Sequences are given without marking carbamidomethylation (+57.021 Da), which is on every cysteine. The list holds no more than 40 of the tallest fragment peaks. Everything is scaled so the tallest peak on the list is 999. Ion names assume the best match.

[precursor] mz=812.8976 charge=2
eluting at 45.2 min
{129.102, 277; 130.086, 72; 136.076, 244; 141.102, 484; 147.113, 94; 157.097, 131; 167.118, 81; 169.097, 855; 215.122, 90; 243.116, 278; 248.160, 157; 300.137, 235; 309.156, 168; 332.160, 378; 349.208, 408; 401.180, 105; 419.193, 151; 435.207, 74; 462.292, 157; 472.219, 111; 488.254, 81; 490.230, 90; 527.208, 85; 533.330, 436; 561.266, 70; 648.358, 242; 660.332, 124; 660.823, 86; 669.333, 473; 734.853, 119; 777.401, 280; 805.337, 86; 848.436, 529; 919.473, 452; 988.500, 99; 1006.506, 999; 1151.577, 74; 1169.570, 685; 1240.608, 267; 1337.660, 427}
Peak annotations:
| m/z | ion |
|---|---|
| 129.10 | a2 |
| 130.09 | y1-NH3 |
| 136.08 | Imm-Y |
| 141.10 | internal PA-CO |
| 147.11 | y1 |
| 157.10 | b2 |
| 169.10 | internal PA |
| 248.16 | y2 |
| 300.14 | internal MPA |
| 332.16 | internal PAY |
| 349.21 | y3 |
| 419.19 | internal PAYS |
| 462.29 | y4 |
| 490.23 | internal PAYSA |
| 533.33 | y5 |
| 561.27 | internal PAYSAA |
| 648.36 | y6 |
| 660.33 | y13-H2O^2+ |
| 660.82 | y13-NH3^2+ |
| 669.33 | y13^2+ |
| 734.85 | y14^2+ |
| 777.40 | y7 |
| 848.44 | y8 |
| 919.47 | y9 |
| 988.50 | y10-H2O |
| 1006.51 | y10 |
| 1169.57 | y11 |
| 1240.61 | y12 |
| 1337.66 | y13 |
Hits: {"GVMPAYSAAEDALTTK": "99%"}
PTMs: none | Molecular formula: C70H113N17O25S | Precursor error: -0.5 ppm | Matched intensity: 88% | Bonds covered: 14 of 15 | Source protein: Ketimine reductase mu-crystallin (CRYM, Q14894) | Protein positions: 60-75 | Species: Homo sapiens | Precursor neutral mass: 1623.781 Da

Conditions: Sample: Homo sapiens. Which fragmentation method? HCD.